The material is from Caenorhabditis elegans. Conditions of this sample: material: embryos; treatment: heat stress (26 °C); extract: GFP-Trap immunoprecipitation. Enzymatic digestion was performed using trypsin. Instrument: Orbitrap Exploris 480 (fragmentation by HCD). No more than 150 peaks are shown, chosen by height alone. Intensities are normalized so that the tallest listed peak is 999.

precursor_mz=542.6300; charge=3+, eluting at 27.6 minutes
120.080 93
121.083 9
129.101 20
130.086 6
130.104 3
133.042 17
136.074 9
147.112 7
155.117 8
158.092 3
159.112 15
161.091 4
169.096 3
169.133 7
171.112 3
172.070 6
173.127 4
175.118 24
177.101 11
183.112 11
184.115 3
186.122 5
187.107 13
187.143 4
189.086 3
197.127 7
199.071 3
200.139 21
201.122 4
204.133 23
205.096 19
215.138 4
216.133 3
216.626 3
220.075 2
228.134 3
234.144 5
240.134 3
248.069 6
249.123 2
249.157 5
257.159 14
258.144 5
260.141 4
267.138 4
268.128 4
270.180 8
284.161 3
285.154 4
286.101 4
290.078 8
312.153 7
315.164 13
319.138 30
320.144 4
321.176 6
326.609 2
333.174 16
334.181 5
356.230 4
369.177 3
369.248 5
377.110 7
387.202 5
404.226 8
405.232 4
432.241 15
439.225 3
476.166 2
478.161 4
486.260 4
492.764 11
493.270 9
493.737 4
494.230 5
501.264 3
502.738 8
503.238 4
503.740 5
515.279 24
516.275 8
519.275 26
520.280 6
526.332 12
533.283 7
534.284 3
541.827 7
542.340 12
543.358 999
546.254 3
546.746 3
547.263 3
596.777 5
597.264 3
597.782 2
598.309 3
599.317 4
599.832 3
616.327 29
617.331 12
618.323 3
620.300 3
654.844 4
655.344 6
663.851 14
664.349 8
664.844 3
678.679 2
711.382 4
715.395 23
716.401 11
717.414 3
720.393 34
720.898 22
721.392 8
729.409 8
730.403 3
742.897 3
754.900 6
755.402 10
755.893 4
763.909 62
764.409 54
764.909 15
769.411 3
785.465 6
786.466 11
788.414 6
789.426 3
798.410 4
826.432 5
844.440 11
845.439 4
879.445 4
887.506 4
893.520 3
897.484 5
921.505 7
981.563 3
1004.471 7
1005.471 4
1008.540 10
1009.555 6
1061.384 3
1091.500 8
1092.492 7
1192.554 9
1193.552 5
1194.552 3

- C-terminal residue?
  K (lysine).

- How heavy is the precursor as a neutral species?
  Result 1624.868 Da; calc: (m/z − 1.00728) × 3.

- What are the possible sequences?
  {"VSIERPNTPLPTSSK": "probable"}

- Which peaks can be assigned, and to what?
    763.91 y14++
  764.41 y14++ 13C
  720.39 y13++
  519.28 y5+
  720.90 y13++ 13C
  129.10 y1-H2O+
  159.11 a2+
  764.91 y14++ 13C2
  663.85 y12++
  187.11 b2+
  755.40 y14-NH3++
  729.41 y7+
  664.35 y12++ 13C
  147.11 y1+
  130.09 y1-NH3+
  655.34 y12-NH3++
  520.28 y5+ 13C
  754.90 y14-H2O++
  321.18 y3+
  234.14 y2+
  711.38 y13-H2O++
  161.09 y3++
  654.84 y12-H2O++
  260.14 y5++
  216.13 y2-H2O+
  130.10 y1-H2O+ 13C
  284.16 b5-H2O++
  501.26 y5-H2O+
  169.10 b2-H2O+